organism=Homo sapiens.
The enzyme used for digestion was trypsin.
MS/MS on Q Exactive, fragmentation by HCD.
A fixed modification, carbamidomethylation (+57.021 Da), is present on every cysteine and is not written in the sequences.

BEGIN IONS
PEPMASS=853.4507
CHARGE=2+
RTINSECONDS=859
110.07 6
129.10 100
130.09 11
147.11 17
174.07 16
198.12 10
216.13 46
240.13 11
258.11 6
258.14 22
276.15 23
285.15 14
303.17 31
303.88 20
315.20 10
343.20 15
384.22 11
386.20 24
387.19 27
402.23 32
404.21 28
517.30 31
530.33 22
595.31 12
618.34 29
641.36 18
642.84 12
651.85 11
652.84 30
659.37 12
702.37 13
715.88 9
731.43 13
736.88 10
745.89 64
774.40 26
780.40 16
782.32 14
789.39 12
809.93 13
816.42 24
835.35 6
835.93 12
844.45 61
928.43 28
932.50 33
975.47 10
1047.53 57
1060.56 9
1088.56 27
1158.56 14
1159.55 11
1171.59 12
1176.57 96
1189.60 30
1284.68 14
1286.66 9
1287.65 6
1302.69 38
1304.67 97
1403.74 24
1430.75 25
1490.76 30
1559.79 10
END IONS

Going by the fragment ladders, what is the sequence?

The precursor is at m/z 853.4507, its charge is 2+, and its neutral mass is 1704.887 Da.

y ions in order from the C-terminus, measured from water plus a proton (19.018):
y1 147.11: +128.09 = K
y2 276.15: +129.04 = E
y3 404.21: +128.06 = Q
y4 517.30: +113.09 = L/I
y5 618.34: +101.04 = T
y6 731.43: +113.09 = L/I
y8 932.50: +201.07 = maybe N + S; order not shown
y9 1047.53: +115.03 = D
y10 1176.57: +129.04 = E
y11 1304.67: +128.10 = K
y12 1403.74: +99.07 = V
y13 1490.76: +87.02 = S
Beyond the last y ion, up to the whole peptide (MH+): 215.13 = maybe K + S; order not shown

Series: b; read from: N-terminus; start: a proton (1.007):
b2 216.13: +215.12 = maybe K + S; order not shown
b3 303.17: +87.04 = S
b4 402.23: +99.06 = V
b5 530.33: +128.10 = K
b6 659.37: +129.04 = E
b7 774.40: +115.03 = D
b9 975.47: +201.07 = maybe N + S; order not shown
b10 1088.56: +113.09 = L/I
b11 1189.60: +101.04 = T
b12 1302.69: +113.09 = L/I
b13 1430.75: +128.06 = Q
b14 1559.79: +129.04 = E
Remainder from the last b ion to MH+ minus water: 128.09 = K

Sequence with mass gaps: {215.12}SVKED{201.07}LTLQEK. I and L are not distinguished.

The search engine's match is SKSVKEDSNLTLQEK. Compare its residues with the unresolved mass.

SK weighs 215.127, for the gap of 215.12.
SN weighs 201.075, for the gap of 201.07.
Calculated mass 1704.889 Da; observed 1704.887 Da.

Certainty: high, 99%
Fragment assignments:
y1-H2O 129.10
y11 1304.67
y10 1176.57
y13²⁺ 745.89
precursor-H2O²⁺ 844.45
y9 1047.53
b2 216.13
b12 1302.69
y8 932.50
b4 402.23
b3 303.17
y4 517.30
y13 1490.76
y11²⁺ 652.84
b11 1189.60
y5 618.34
y3 404.21
y3-NH3 387.19
b10 1088.56
b7 774.40
b13 1430.75
y12 1403.74
y3-H2O 386.20
y2 276.15
b5 530.33
y2-H2O 258.14
b6-H2O 641.36
y1 147.11
b14²⁺ 780.40
internal-TLQ 343.20
b3-H2O 285.15
y10-H2O 1158.56
b12-H2O 1284.68
y6 731.43
y12²⁺ 702.37
y14²⁺ 809.93
b11²⁺ 595.31
b11-H2O 1171.59
b12-H2O²⁺ 642.84
b6 659.37
b4-H2O 384.22
y1-NH3 130.09
y10-NH3 1159.55
b12²⁺ 651.85
b14 1559.79
internal-KSV 315.20
y13-H2O²⁺ 736.88
b9 975.47
b2-H2O 198.12
y11-H2O 1286.66
b13²⁺ 715.88
a10 1060.56
internal-QE 258.11
y11-NH3 1287.65